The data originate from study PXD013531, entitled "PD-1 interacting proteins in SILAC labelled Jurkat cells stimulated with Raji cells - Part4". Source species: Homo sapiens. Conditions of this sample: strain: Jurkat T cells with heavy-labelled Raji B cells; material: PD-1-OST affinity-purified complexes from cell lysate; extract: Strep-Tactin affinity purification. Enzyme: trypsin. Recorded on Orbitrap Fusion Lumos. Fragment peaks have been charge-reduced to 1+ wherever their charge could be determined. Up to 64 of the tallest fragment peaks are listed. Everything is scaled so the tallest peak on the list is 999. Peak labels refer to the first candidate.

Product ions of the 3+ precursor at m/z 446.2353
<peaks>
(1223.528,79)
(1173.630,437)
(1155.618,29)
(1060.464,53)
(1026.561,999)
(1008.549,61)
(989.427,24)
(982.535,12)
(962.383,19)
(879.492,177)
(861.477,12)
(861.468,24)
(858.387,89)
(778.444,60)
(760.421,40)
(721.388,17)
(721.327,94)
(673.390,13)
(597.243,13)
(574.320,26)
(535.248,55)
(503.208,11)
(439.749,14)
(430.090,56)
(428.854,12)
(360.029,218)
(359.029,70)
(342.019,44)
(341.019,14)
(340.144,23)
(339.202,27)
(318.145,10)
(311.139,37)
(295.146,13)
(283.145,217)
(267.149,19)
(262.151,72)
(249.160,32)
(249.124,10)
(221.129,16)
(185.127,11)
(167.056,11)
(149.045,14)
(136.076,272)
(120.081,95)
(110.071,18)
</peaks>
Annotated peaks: 120.081 imm(F); 136.076 imm(Y); 185.127 y1; 221.129 internal FT-CO; 249.124 internal FT; 267.149 internal FF-CO; 283.145 a2; 295.146 internal FF; 311.139 b2; 339.202 y3; 778.444 y7; 861.477 y8-H2O; 879.492 y8; 1008.549 y9-H2O; 1026.561 y9; 1155.618 y10-H2O; 1173.630 y10
Sequences that fit:
#1 YFFTSVSR(+10.01)PGR(+10.01) (almost certain)
Modifications: a heavy SILAC label on R8 and a heavy SILAC label on R11; Intensity explained: 68%; Bond coverage: 6 of 10; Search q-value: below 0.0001; Residues whose order the peaks leave open: S5-R8, P9-G10